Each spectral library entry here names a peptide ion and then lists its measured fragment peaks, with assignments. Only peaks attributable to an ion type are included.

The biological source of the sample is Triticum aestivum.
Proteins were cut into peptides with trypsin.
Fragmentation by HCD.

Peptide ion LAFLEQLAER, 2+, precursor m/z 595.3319
120.081,100 Imm-F
157.134,24 a2
175.120,68 y1
185.129,28 b2
304.162,19 y2
616.345,24 y5
745.386,51 y6
858.473,41 y7
1005.532,33 y8
1076.574,21 y9
Conf.: very high, 99%